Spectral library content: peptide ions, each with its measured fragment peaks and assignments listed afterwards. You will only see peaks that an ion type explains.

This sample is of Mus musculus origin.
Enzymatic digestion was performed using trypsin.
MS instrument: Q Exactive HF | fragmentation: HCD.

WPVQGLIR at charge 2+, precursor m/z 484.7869
158.093 = 10 [y1-NH3]
159.092 = 100 [W immonium]
175.119 = 58 [y1]
256.144 = 7 [a2]
271.177 = 9 [y2-NH3]
288.203 = 11 [y2]
325.187 = 7 [int PVQ]
391.748 = 14 [y7^2+]
401.287 = 9 [y3]
458.309 = 29 [y4]
476.276 = 7 [p-NH3^2+]
569.344 = 14 [y5-NH3]
586.367 = 61 [y5]
685.438 = 41 [y6]
782.489 = 92 [y7]
Estimated probability: 0.99

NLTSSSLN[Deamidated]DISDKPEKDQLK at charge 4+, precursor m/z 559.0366
129.103 = 100 [y1-H2O]
130.086 = 22 [y1-NH3]
147.113 = 25 [y1]
200.139 = 79 [a2]
211.107 = 8 [b2-NH3]
228.134 = 26 [b2]
260.197 = 15 [y2]
329.183 = 7 [b3]
493.291 = 14 [y8^2+]
594.318 = 34 [y10^2+]
650.860 = 15 [y11^2+]
765.887 = 24 [y13^2+]
822.425 = 12 [y14^2+]
857.473 = 31 [y7]
865.949 = 8 [y15^2+]
866.449 = 10 [y15^2+ M+1]
909.467 = 9 [y16^2+]
Estimated probability: 0.95

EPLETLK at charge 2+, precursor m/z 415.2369
129.102 = 59 [y1-H2O]
130.086 = 60 [y1-NH3]
147.113 = 89 [y1]
187.144 = 28 [int TL-CO]
199.107 = 6 [a2]
209.092 = 100 [b2-H2O]
213.088 = 13 [int ET-H2O]
215.139 = 25 [int TL]
231.097 = 6 [int ET]
242.186 = 11 [y2-H2O]
243.134 = 31 [int LE]
260.197 = 39 [y2]
326.170 = 31 [int LET-H2O]
340.189 = 6 [b3]
344.181 = 27 [int LET]
350.714 = 18 [y6^2+]
361.244 = 70 [y3]
472.276 = 46 [y4-H2O]
490.288 = 59 [y4]
585.361 = 13 [y5-H2O]
603.371 = 61 [y5]
Estimated probability: 0.98